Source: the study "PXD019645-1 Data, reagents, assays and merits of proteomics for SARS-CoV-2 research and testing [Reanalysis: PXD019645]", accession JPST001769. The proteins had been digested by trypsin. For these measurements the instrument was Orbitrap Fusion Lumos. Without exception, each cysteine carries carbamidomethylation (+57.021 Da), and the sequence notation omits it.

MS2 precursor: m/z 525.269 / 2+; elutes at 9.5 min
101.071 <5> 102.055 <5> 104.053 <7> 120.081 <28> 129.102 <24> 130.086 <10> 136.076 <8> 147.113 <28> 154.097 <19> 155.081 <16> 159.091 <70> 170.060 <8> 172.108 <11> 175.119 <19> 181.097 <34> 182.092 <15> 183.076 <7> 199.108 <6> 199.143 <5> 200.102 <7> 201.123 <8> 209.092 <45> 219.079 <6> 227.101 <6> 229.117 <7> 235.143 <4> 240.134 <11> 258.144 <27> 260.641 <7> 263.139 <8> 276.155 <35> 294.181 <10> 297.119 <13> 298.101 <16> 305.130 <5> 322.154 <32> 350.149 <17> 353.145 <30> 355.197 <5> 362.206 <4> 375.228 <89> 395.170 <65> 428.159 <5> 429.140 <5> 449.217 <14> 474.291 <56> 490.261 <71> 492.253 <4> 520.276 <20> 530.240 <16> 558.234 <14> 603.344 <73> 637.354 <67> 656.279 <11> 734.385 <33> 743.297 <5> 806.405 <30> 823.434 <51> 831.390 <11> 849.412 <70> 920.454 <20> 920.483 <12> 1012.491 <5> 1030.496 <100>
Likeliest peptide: EPWYVVEK
Conf.: 99%
PTMs: none; Molecular formula: C51H72N10O14; Theoretical neutral mass: 1048.5229 Da; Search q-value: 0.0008; Order not fixed by the main ion series: none
Matched peaks:
147.113 y1
276.155 y2
474.291 y4
637.354 y5
823.434 y6
920.483 y7
227.101 b2
129.102 y1-H2O
130.086 y1-NH3
258.144 y2-H2O
806.405 y6-NH3
209.092 b2-H2O
395.170 b3-H2O
558.234 b4-H2O
102.055 a1
199.108 a2
199.143 internal-VV
201.123 internal-VE-CO
229.117 internal-VE
235.143 internal-YV-CO
263.139 internal-YV
322.154 internal-WY-CO
350.149 internal-WY
362.206 internal-YVV
449.217 internal-WYV
136.076 immonium Y
159.091 immonium W